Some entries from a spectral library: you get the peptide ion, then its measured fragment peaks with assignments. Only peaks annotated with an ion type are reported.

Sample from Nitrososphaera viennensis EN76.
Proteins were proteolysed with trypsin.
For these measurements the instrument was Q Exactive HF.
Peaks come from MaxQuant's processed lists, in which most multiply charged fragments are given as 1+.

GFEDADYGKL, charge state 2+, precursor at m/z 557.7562
84.045(2) "imm(E-H2O)"
84.081(6) "imm(K-NH3)"
86.097(26) "imm(L/I)"
102.055(10) "imm(E)"
120.081(47) "imm(F)"
132.102(4) "y1"
136.076(11) "imm(Y)"
159.076(3) "internal DA-CO"
177.102(100) "a2"
186.124(17) "internal GK"
187.071(4) "internal DA"
205.097(31) "b2"
227.067(1) "internal ED-H2O"
245.077(4) "internal ED"
249.124(4) "internal FE-CO"
260.197(11) "y2"
277.118(2) "internal FE"
302.097(6) "internal DAD"
317.218(15) "y3"
334.140(3) "b3"
336.119(2) "internal DYG"
349.187(5) "internal YGK"
431.142(1) "internal EDAD"
465.159(2) "internal DADY"
480.281(19) "y4"
595.307(7) "y5"
666.344(10) "y6"
781.370(19) "y7"
892.404(7) "y8-H2O"
910.412(18) "y8"
Estimated confidence: very high, 99%

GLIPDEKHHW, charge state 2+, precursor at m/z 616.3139
86.097(73) "imm(L/I)"
110.072(5) "imm(H)"
143.118(9) "a2"
159.092(5) "imm(W)"
171.113(14) "b2"
185.092(1) "internal PD-CO"
205.097(3) "y1"
213.087(4) "internal PD"
275.125(5) "internal HH"
284.197(3) "b3"
324.145(2) "y2-H2O"
342.130(3) "internal PDE"
342.156(12) "y2"
359.674(1) "y5-H2O++"
368.678(1) "y5++"
470.224(5) "internal PDEK"
479.214(10) "y3"
607.284(2) "internal PDEKH"
607.308(2) "y4"
718.339(2) "y5-H2O"
736.352(8) "y5"
744.341(20) "internal PDEKHH"
851.379(9) "y6"
872.460(2) "b8-H2O"
930.422(8) "y7-H2O"
948.431(100) "y7"
1061.515(7) "y8"
Estimated confidence: very high, 99%

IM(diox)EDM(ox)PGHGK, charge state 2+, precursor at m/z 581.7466
84.081(4) "imm(K-NH3)"
86.097(100) "imm(L/I)"
110.072(7) "imm(H)"
129.102(6) "y1-H2O"
147.113(4) "y1"
204.134(12) "y2"
249.126(22) "a2"
265.085(3) "internal M(diox)E-CO"
277.121(42) "b2"
293.080(4) "internal M(diox)E"
341.194(8) "y3"
398.215(4) "y4"
408.107(6) "internal M(diox)ED"
495.267(37) "y5"
521.189(5) "b4"
572.741(3) "prec-H2O++"
578.305(7) "y6-CH4SO"
642.303(8) "y6"
693.330(6) "y7-CH4SO"
757.329(10) "y7"
822.373(26) "y8-CH4SO"
868.364(5) "y8-H2O"
886.371(25) "y8"
985.404(31) "y9-CH4SO"
1049.401(50) "y9"
1162.484(13) "prec"
Estimated confidence: high, 90%

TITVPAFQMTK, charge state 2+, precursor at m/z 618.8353
86.097(36) "imm(L/I)"
101.071(12) "imm(Q)"
120.081(9) "imm(F)"
129.102(3) "y1-H2O"
130.086(4) "y1-NH3"
141.102(4) "internal PA-CO"
147.113(9) "y1"
169.097(4) "internal PA"
173.129(10) "internal TV-CO"
187.144(73) "a2"
201.124(21) "internal TV"
215.139(28) "b2"
298.176(39) "b3-H2O"
316.167(3) "internal PAF"
316.186(17) "b3"
379.200(4) "y3"
397.244(8) "b4-H2O"
444.224(9) "internal PAFQ"
489.248(3) "y4-H2O"
507.260(4) "y4"
575.263(6) "internal PAFQM"
654.327(6) "y5"
676.311(3) "internal PAFQMT"
725.362(3) "y6"
822.417(100) "y7"
921.480(3) "y8"
1022.533(21) "y9"
Estimated confidence: very high, 99%